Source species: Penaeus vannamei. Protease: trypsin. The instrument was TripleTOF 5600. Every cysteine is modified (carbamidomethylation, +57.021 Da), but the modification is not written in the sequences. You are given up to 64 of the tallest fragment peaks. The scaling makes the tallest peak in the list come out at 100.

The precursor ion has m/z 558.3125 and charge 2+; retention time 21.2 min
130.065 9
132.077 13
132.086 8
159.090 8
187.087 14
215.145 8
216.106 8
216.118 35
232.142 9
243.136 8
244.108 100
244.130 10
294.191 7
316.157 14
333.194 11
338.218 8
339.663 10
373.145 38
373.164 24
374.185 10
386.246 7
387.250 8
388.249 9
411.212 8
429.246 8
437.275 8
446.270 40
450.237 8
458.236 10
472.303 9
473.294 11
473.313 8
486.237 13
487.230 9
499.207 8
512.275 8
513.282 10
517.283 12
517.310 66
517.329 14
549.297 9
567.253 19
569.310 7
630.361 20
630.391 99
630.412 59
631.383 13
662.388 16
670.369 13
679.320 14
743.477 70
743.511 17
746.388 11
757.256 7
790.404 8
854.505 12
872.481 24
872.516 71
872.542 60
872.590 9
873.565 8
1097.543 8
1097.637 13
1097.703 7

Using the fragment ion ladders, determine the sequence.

With a charge of 2+, the precursor at m/z 558.3125 amounts to 1114.610 Da as a neutral molecule.

y ladder, starting at 19.018 for water plus a proton, read from the C-terminus:
y2 232.142: +213.124 = tentatively G + R, or N + V, order unknown
y3 333.194: +101.052 = T
y4 446.270: +113.076 = L/I
y5 517.310: +71.040 = A
y6 630.391: +113.081 = L/I
y7 743.477: +113.086 = L/I
y8 872.516: +129.039 = E
Last y ion to MH+: 243.10 = tentatively D + Q, or E + N, or G + W, order unknown

From a start of one proton (1.007), the b ions read from the N-terminal end:
b2 244.108: +243.101 = tentatively D + Q, or E + N, or G + W, order unknown
b3 373.145: +129.037 = E
b4 486.237: +113.092 = L/I
b6 670.369: +184.132 = tentatively A + L/I, order unknown

Putting the steps together: {243.101}ELLALT{213.124}. This is not a full sequence. I and L are not distinguished.

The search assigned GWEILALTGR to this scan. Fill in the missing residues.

243.101 Da is GW, whose residues add up to 243.101.
213.124 Da is GR, whose residues add up to 213.123.
Total: 1114.613 Da calculated, 1114.610 Da from the precursor.

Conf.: very strong
Matched peaks: 159.090 imm. W, 232.142 y2, 243.136 EI internal, 244.108 b2, 316.157 y3-NH3, 333.194 y3, 373.145 b3, 429.246 y4-NH3, 446.270 y4, 486.237 b4, 517.310 y5, 630.391 y6, 670.369 b6, 743.477 y7, 854.505 y8-H2O, 872.516 y8